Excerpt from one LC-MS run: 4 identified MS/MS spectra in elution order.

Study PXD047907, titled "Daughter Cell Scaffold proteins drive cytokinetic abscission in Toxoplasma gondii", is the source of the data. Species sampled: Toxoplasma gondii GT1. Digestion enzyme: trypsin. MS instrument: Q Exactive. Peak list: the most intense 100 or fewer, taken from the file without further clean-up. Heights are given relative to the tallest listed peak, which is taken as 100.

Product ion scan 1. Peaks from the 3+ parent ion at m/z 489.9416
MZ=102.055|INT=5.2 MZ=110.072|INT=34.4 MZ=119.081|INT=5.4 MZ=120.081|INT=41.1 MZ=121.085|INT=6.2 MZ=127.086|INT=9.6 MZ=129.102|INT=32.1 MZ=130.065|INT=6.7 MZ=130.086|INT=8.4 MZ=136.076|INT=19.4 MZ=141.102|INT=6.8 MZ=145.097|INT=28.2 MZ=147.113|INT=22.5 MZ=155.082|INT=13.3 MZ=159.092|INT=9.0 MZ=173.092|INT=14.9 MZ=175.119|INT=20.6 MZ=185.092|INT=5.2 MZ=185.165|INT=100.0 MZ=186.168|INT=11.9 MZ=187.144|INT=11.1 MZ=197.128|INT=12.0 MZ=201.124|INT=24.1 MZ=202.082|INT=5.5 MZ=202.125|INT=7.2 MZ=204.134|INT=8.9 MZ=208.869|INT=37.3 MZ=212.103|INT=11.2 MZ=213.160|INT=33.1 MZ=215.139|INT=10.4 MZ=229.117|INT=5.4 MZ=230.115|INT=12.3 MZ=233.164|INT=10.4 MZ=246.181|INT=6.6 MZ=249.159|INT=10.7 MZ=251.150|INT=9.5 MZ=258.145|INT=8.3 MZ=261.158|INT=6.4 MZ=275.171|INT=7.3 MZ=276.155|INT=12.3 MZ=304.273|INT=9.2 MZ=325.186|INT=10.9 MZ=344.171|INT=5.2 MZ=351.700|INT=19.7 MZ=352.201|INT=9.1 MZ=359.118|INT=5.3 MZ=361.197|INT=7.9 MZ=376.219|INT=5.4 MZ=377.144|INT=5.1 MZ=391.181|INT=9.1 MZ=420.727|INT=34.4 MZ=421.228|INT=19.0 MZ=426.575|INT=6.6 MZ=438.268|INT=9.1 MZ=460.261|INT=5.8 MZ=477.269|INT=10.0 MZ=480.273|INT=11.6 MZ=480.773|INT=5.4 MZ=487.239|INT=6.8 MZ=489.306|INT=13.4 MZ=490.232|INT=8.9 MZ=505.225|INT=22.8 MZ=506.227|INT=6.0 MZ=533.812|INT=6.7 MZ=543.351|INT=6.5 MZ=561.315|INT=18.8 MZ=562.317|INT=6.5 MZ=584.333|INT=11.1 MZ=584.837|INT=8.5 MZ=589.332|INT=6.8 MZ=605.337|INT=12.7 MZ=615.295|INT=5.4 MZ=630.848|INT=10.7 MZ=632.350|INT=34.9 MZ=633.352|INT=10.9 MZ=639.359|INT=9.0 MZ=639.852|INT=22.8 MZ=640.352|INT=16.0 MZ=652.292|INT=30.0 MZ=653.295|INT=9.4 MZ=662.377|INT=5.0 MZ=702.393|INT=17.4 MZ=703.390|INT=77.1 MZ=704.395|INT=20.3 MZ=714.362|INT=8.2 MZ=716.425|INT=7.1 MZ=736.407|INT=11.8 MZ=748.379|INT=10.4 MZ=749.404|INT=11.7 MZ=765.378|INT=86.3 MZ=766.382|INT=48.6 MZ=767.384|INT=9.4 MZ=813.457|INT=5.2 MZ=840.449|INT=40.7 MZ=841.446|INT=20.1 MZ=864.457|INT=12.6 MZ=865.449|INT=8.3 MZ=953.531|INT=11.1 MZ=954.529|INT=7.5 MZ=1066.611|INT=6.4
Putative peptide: ATQTLLHAATVWR
Confidence in the match: high, 99%
Peak annotations:
110.072  imm. H
145.097  a2
155.082  b2-H2O
159.092  imm. W
173.092  b2
175.119  y1
344.171  y2-NH3
361.197  y2
420.727  y7^2
421.228  y7^2 13C
460.261  y3
477.269  y8^2
533.812  y9^2
561.315  y4
562.317  y4 13C
584.333  y10^2
584.837  y10^2 13C
632.350  y5
633.352  y5 13C
639.359  y11-H2O^2
639.852  y11-NH3^2
640.352  y11-NH3^2 13C
703.390  y6
704.395  y6 13C
840.449  y7
841.446  y7 13C
953.531  y8
954.529  y8 13C
1066.611  y9

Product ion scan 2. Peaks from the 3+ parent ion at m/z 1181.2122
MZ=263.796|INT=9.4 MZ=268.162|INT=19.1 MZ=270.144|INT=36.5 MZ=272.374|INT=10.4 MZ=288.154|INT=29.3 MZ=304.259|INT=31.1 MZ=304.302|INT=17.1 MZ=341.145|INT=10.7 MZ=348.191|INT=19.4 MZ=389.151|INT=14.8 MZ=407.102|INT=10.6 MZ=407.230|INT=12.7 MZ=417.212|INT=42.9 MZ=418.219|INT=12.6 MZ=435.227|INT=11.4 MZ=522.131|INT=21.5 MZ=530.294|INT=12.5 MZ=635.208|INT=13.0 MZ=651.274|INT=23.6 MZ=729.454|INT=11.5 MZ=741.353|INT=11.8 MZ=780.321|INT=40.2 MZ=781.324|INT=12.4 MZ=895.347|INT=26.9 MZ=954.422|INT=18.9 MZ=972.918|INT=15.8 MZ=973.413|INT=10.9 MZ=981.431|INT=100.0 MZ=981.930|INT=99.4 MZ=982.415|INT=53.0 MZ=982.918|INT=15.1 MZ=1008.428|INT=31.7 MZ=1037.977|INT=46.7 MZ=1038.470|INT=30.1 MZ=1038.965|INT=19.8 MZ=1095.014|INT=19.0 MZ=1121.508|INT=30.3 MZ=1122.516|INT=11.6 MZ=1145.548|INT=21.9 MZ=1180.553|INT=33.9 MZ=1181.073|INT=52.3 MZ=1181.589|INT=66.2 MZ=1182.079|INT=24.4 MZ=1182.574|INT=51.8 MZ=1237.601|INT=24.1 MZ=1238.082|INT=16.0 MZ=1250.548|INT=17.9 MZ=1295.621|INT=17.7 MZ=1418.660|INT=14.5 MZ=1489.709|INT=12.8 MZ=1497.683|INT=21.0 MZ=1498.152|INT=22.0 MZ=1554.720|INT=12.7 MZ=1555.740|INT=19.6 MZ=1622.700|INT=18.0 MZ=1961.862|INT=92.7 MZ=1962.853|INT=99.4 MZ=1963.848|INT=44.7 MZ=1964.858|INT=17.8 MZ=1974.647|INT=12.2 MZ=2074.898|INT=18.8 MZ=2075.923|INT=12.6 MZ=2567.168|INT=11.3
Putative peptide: TVSFLC[Carbamidomethyl]DMDIATLLPQDFSHEILDESC[Carbamidomethyl]QEK
Confidence in the match: fairly high, 90%
Peak annotations:
270.144  b3-H2O
288.154  b3
341.145  int PQD
348.191  int SFL
389.151  int LC[Carbamidomethyl]D
407.230  a4
417.212  b4-H2O
418.219  b4-H2O 13C
435.227  b4
522.131  int C[Carbamidomethyl]DMD
530.294  b5-H2O
651.274  y5
780.321  y6
781.324  y6 13C
895.347  y7
954.422  b8
972.918  y16-NH3^2
973.413  y16-NH3^2 13C
981.431  y16^2
981.930  y16^2 13C
1008.428  y8
1037.977  y17^2
1121.508  y9
1122.516  y9 13C
1250.548  y10
1489.709  b26^2
1497.683  y25^2
1961.862  y16
1962.853  y16 13C
1963.848  y16 13C2
1964.858  y16 13C3
2074.898  y17

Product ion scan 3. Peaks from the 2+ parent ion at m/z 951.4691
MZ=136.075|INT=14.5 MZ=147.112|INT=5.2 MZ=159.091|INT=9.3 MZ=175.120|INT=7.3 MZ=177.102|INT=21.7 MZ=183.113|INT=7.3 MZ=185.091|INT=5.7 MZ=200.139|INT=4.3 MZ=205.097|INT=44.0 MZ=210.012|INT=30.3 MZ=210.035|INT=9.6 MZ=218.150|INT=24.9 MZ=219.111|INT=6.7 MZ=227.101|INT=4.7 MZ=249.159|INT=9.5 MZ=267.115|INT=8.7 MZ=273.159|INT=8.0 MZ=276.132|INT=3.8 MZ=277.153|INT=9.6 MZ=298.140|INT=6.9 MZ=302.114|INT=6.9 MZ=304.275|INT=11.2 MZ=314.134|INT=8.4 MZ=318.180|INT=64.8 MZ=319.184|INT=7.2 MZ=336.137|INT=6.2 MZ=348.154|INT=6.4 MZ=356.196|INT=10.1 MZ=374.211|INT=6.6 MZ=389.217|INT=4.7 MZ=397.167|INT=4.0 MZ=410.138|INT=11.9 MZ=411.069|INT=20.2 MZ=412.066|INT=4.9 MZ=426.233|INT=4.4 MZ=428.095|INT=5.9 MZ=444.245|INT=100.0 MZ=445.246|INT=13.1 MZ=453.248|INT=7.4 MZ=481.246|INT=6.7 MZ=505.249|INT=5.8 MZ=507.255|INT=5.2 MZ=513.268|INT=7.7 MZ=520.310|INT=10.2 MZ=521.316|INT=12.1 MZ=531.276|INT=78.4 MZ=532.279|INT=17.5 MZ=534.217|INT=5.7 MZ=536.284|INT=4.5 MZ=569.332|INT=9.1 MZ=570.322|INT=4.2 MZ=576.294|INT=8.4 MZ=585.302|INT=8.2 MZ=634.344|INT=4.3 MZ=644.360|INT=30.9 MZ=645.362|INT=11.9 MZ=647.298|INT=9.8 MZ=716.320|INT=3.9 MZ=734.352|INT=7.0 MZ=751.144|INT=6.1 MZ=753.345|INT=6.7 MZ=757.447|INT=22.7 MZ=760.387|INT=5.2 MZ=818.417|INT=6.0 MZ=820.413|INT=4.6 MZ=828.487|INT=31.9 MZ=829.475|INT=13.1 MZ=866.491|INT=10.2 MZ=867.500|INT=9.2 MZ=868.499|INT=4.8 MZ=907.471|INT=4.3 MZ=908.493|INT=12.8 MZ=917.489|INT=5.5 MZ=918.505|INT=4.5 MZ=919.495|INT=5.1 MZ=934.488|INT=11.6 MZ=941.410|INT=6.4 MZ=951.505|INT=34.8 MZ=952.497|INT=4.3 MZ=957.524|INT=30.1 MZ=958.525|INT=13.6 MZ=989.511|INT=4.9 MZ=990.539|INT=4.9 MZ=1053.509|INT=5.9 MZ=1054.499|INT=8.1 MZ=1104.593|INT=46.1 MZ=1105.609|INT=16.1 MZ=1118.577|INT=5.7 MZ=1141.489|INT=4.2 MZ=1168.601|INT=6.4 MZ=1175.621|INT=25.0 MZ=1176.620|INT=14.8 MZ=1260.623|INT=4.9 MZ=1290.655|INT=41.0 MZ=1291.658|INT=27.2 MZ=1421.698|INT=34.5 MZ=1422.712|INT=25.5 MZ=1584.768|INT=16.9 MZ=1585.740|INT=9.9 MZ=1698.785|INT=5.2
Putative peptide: GFLYMDAFEALLSPEAK
Confidence in the match: high, 99%
Peak annotations:
136.075  imm. Y
147.112  y1
177.102  a2
185.091  int SP
200.139  y2-H2O
205.097  b2
218.150  y2
219.111  int AF
227.101  int PE
249.159  int LY-CO
277.153  int LY
298.140  int PEA
314.134  int SPE
318.180  b3
319.184  b3 13C
348.154  int AFE
410.138  int YMD
426.233  y4-H2O
444.245  y4
445.246  y4 13C
453.248  a4
481.246  b4
513.268  y5-H2O
531.276  y5
532.279  y5 13C
644.360  y6
645.362  y6 13C
757.447  y7
828.487  y8
957.524  y9
958.525  y9 13C
1104.593  y10
1175.621  y11
1176.620  y11 13C
1290.655  y12
1291.658  y12 13C
1421.698  y13
1422.712  y13 13C
1584.768  y14

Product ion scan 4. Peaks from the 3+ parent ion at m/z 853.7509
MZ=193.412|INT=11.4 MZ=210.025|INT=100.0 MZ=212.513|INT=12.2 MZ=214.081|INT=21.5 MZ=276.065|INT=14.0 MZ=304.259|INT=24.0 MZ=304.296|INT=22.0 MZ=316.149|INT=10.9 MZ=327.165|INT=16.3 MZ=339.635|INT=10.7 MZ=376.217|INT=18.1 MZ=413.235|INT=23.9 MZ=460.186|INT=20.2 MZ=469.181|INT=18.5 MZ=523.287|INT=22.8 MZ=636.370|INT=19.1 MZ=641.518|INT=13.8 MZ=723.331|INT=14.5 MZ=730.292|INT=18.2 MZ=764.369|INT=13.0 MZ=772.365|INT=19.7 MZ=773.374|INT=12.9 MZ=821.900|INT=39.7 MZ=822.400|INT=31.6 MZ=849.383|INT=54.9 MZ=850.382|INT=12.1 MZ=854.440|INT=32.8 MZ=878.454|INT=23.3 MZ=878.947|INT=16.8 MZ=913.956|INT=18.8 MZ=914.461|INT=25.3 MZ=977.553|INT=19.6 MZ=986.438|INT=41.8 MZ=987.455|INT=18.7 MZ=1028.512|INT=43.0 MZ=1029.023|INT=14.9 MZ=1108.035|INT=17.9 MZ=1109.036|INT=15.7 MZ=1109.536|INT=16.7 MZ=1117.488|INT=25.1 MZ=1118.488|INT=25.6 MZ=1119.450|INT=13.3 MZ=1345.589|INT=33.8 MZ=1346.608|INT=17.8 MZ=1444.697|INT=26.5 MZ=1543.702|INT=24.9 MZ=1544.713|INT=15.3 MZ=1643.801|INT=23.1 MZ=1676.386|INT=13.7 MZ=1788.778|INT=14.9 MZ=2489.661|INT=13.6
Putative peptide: GSSLC[Carbamidomethyl]DLAIVVVDIMHGMEQQTR
Confidence in the match: fairly high, 90%
Peak annotations:
214.081  b3-H2O
327.165  b4-H2O
413.235  int DLAI
460.186  int C[Carbamidomethyl]DLA
772.365  y13^2
821.900  y14^2
822.400  y14^2 13C
849.383  y7
850.382  y7 13C
878.454  y15^2
913.956  y16^2
914.461  y16^2 13C
986.438  y8
1108.035  y19^2
1117.488  y9
1118.488  y9 13C
1345.589  y11
1543.702  y13
1544.713  y13 13C